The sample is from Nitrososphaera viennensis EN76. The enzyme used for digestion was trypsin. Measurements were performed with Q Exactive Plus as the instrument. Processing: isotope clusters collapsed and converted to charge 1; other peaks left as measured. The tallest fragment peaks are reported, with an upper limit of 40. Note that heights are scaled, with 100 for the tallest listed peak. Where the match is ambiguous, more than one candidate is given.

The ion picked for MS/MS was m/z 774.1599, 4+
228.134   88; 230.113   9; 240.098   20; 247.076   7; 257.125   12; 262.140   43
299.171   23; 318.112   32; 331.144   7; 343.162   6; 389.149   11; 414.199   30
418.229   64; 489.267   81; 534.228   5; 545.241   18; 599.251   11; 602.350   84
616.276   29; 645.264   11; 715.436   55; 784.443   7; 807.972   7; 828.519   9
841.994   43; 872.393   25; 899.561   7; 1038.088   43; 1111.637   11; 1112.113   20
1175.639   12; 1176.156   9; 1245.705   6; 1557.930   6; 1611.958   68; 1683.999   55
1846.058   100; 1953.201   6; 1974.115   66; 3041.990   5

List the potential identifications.
NIADMAQQFTQYAGVRPFGVALLLAGVDK
Certainty: 0.99

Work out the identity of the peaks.
b2	228.134
int TQ	230.113
int DM	247.076
int QQ	257.125
y2	262.140
b3	299.171
int ADM	318.112
int MAQ	331.144
int AGVD	343.162
int ADMA	389.149
b4	414.199
y4	418.229
y5	489.267
b5	545.241
b6-NH3	599.251
y6	602.350
b6	616.276
y7	715.436
y8	828.519
y17^2	841.994
b8	872.393
y9	899.561
y20^2	1038.088
y22^2	1175.639
y16	1611.958
y18	1846.058
y19	1974.115